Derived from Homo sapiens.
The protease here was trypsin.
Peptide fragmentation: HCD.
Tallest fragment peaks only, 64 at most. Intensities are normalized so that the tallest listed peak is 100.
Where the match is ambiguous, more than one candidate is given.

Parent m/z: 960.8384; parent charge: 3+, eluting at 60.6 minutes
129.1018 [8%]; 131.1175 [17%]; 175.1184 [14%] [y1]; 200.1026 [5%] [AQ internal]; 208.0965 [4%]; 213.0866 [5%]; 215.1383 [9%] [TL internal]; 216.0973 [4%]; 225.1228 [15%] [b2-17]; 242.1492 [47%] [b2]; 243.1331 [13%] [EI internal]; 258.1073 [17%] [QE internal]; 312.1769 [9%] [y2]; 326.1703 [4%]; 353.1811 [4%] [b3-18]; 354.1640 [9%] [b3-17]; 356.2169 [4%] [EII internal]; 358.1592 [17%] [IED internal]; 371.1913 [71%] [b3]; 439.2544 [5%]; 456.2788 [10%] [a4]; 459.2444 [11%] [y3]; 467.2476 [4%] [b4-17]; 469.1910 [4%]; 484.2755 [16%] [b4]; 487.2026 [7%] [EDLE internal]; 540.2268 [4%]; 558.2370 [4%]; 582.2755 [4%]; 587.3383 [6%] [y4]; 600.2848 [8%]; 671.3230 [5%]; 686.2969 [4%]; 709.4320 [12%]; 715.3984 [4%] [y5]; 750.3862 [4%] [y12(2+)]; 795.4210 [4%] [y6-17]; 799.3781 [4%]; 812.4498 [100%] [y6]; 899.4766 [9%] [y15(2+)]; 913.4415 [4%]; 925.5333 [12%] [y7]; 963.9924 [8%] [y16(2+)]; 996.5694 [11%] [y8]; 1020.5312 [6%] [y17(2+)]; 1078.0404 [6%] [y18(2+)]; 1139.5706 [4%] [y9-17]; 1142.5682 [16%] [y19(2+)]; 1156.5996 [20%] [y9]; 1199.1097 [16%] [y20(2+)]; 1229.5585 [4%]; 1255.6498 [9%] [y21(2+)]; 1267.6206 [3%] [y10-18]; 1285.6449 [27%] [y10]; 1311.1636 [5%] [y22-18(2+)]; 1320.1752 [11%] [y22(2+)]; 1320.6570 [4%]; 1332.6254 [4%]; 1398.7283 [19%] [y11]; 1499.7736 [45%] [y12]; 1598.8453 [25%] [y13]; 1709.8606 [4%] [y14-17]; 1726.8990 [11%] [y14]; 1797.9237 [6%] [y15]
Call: IQEIIEDLEAQVTLEC[Carbamidomethyl]AIPQKFHR - near certain
Mods: carbamidomethylation on C16
Calculated mass: 2879.4851 Da
Bonds covered: 22 of 23
Source protein: Vigilin (HDLBP, Q00341)
Residues: 863-886
Protein's organism: Homo sapiens
Measured neutral mass: 2879.493 Da
Stretches of unproven order: I1-Q2